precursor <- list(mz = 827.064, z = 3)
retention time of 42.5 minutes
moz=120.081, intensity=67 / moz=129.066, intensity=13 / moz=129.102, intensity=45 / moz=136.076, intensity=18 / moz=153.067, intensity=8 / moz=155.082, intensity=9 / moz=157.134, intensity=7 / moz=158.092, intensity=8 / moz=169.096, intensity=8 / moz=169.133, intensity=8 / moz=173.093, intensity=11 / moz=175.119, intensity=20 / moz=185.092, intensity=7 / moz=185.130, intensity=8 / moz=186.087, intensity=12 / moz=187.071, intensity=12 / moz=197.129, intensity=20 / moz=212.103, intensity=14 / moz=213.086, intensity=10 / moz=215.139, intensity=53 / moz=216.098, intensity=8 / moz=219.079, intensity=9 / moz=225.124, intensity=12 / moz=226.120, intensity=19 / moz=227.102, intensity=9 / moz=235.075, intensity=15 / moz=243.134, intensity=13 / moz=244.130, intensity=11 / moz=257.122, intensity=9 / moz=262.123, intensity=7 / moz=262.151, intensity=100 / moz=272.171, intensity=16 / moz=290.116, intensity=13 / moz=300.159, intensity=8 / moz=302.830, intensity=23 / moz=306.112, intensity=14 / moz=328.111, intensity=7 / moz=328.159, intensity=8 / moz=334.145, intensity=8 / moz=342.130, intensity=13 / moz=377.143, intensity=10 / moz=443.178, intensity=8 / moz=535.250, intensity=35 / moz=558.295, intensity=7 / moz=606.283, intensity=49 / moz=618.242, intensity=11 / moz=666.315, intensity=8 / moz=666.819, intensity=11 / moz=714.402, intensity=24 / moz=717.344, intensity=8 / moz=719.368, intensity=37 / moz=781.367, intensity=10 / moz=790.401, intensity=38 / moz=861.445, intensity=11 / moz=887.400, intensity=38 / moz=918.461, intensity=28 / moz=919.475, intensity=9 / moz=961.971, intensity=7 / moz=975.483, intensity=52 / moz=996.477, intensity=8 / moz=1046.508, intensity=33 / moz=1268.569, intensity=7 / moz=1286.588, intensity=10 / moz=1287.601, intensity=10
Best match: EIEGEGARTANTGFAGGAALAGTDSR 0.90
Mods: none; Formula: C101H163N33O40; Matched intensity: 61%; Bonds covered: 12 of 25; Observed mass: 2478.170 Da; Order not fixed by the main ion series: E1-I2, E3-G13, G22-D24
What each peak is:
moz=120.081, intensity=67, label=F immonium / moz=129.066, intensity=13, label=internal GA / moz=129.102, intensity=45, label=n/a / moz=136.076, intensity=18, label=n/a / moz=153.067, intensity=8, label=n/a / moz=155.082, intensity=9, label=internal TA-H2O / moz=157.134, intensity=7, label=internal AL-CO / moz=158.092, intensity=8, label=y1-NH3 / moz=169.096, intensity=8, label=n/a / moz=169.133, intensity=8, label=n/a / moz=173.093, intensity=11, label=internal TA / moz=175.119, intensity=20, label=y1 / moz=185.092, intensity=7, label=n/a / moz=185.130, intensity=8, label=internal AL / moz=186.087, intensity=12, label=internal AN / moz=187.071, intensity=12, label=internal EG / moz=197.129, intensity=20, label=n/a / moz=212.103, intensity=14, label=n/a / moz=213.086, intensity=10, label=n/a / moz=215.139, intensity=53, label=a2 / moz=216.098, intensity=8, label=internal NT / moz=219.079, intensity=9, label=n/a / moz=225.124, intensity=12, label=b2-H2O / moz=226.120, intensity=19, label=n/a / moz=227.102, intensity=9, label=n/a / moz=235.075, intensity=15, label=n/a / moz=243.134, intensity=13, label=b2 / moz=244.130, intensity=11, label=n/a / moz=257.122, intensity=9, label=internal AGGA / moz=262.123, intensity=7, label=n/a / moz=262.151, intensity=100, label=y2 / moz=272.171, intensity=16, label=n/a / moz=290.116, intensity=13, label=n/a / moz=300.159, intensity=8, label=n/a / moz=302.830, intensity=23, label=n/a / moz=306.112, intensity=14, label=n/a / moz=328.111, intensity=7, label=n/a / moz=328.159, intensity=8, label=n/a / moz=334.145, intensity=8, label=n/a / moz=342.130, intensity=13, label=n/a / moz=377.143, intensity=10, label=n/a / moz=443.178, intensity=8, label=n/a / moz=535.250, intensity=35, label=y5 / moz=558.295, intensity=7, label=n/a / moz=606.283, intensity=49, label=y6 / moz=618.242, intensity=11, label=n/a / moz=666.315, intensity=8, label=n/a / moz=666.819, intensity=11, label=n/a / moz=714.402, intensity=24, label=n/a / moz=717.344, intensity=8, label=b14 2+ / moz=719.368, intensity=37, label=y7 / moz=781.367, intensity=10, label=b16 2+ / moz=790.401, intensity=38, label=y8 / moz=861.445, intensity=11, label=y9 / moz=887.400, intensity=38, label=n/a / moz=918.461, intensity=28, label=y10 / moz=919.475, intensity=9, label=n/a / moz=961.971, intensity=7, label=n/a / moz=975.483, intensity=52, label=y11 / moz=996.477, intensity=8, label=b10-H2O / moz=1046.508, intensity=33, label=y12 / moz=1268.569, intensity=7, label=b13-H2O / moz=1286.588, intensity=10, label=b13 / moz=1287.601, intensity=10, label=b13 isotope

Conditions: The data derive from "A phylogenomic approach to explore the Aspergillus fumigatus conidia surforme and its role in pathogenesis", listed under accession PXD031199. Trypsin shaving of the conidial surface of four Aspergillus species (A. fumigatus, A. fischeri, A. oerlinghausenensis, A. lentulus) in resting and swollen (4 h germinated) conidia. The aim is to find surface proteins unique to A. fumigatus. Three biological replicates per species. Recorded for this sample: material: conidial surface peptides (trypsin shaving); medium: potato dextrose agar. Digestion enzyme: trypsin. Which instrument? Q Exactive HF.